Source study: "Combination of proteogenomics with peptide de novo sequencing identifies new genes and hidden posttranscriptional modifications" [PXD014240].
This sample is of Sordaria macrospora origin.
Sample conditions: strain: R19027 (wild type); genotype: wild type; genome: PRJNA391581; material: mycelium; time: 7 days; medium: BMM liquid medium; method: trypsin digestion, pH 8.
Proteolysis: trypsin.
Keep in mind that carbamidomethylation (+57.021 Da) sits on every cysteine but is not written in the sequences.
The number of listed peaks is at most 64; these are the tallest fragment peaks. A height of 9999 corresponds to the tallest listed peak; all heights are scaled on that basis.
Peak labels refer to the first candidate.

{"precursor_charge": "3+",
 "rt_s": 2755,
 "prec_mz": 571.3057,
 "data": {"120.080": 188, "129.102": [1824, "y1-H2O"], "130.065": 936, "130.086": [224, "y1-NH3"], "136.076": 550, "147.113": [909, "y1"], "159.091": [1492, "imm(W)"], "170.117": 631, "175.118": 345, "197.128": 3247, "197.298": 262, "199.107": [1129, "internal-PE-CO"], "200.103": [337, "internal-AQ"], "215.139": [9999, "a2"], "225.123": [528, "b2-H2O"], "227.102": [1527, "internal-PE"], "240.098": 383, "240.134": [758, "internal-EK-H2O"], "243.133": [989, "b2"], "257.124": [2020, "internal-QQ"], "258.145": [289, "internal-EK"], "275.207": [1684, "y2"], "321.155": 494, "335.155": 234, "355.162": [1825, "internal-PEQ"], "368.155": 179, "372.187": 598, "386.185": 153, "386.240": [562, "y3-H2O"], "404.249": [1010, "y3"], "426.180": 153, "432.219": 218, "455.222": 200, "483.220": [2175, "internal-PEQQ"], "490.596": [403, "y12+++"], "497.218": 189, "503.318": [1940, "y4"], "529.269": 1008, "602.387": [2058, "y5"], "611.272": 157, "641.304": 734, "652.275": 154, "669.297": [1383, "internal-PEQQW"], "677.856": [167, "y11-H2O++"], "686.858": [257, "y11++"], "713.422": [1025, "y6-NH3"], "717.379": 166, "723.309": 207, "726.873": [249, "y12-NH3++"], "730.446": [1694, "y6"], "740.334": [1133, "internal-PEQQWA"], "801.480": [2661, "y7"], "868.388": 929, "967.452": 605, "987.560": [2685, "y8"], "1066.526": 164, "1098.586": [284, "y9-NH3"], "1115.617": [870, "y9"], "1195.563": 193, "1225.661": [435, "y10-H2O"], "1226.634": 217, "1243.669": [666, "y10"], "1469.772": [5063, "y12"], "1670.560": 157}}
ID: EIPEQQWAQVVEKK
Posterior probability: 0.99
Also possible: nothing close
Chemical formula: C77H122N20O24; Monoisotopic mass: 1710.8941 Da; Share of listed intensity explained: 79%; Cleavages seen: 12 of 13; Source protein: alcohol dehydrogenase (SMACR_02442, A0A8S8ZTK0); Order taken from the database: E1-I2